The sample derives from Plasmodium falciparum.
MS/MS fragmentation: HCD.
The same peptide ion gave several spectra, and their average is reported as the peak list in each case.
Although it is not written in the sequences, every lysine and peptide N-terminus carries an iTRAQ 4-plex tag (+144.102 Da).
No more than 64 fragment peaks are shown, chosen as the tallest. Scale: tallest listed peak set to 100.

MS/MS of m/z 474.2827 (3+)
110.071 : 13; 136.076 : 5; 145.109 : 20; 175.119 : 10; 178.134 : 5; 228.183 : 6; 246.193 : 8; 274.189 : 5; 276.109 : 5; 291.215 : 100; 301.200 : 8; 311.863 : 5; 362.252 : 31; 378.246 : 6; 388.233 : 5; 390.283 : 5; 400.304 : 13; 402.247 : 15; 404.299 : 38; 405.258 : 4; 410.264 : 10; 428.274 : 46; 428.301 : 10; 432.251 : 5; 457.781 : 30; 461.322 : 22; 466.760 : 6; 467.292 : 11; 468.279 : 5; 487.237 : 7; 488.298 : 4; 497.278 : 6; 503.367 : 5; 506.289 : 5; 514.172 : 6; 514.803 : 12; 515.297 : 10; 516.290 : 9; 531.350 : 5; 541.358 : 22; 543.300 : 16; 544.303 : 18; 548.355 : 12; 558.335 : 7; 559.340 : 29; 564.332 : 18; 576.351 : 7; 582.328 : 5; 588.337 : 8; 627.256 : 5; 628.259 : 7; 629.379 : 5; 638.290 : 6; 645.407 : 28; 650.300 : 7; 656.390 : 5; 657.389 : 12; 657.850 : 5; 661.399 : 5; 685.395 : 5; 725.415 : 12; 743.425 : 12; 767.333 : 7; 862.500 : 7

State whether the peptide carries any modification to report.
No, none.

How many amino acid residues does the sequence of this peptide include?
10 residues long.

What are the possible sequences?
IGIMPSHIHK - high, 99%

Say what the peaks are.
y1+ at 291.215; y2+ at 428.274; y3+ at 541.358; y6+ at 862.500; y9++ at 582.328; b3+ at 428.301; b4+ at 559.340; b5+ at 656.390; b6+ at 743.425; y1-NH3+ at 274.189; y2-H2O+ at 410.264; b6-H2O+ at 725.415; a3+ at 400.304; a4+ at 531.350; precursor-H2O+++ at 468.279; immonium H at 110.071; intact tag at 145.109

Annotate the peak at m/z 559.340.
The ion b4+ gives the peak at m/z 559.340; it corresponds to the first 4 residues (IGIM), charge 1+.

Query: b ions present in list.
b3, b4, b5 and b6.

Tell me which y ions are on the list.
y1, y2, y3, y6 and y9.